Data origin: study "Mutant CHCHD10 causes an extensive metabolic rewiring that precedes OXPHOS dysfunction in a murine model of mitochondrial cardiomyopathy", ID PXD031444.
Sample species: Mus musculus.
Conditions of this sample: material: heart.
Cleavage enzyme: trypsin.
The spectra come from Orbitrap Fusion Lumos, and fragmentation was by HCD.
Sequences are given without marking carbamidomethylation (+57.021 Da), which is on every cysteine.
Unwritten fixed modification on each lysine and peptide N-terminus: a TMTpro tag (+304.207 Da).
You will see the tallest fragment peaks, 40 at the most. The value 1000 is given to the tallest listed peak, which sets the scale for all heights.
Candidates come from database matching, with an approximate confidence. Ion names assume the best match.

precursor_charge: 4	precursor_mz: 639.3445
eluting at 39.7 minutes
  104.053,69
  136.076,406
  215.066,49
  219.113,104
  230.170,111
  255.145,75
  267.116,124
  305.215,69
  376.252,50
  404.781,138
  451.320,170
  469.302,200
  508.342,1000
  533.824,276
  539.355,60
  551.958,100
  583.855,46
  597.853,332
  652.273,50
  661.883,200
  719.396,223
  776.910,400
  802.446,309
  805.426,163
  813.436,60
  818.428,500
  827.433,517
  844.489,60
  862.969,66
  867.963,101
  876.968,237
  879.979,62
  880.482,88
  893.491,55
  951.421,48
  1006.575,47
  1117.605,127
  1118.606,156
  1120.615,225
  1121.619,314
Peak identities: 104.053 -> imm(M), 136.076 -> imm(Y), 305.215 -> cleaved tag, 376.252 -> b1, 404.781 -> b2++, 451.320 -> y1, 469.302 -> b3++, 508.342 -> y2, 533.824 -> b4++, 597.853 -> b5++, 661.883 -> b6++, 719.396 -> b7++, 776.910 -> b8++, 802.446 -> y4, 818.428 -> b9-H2O++, 827.433 -> b9++, 867.963 -> b10-H2O++, 876.968 -> b10++
Possible identities:
1. AKEEQQDDTVYMGK: fairly confident
Elemental formula: C92[13C]21H183N21[15N]6O36S; Explained intensity: 70%; Bond coverage: 12 of 13; Species: Mus musculus; Order taken from the database: Y11-M12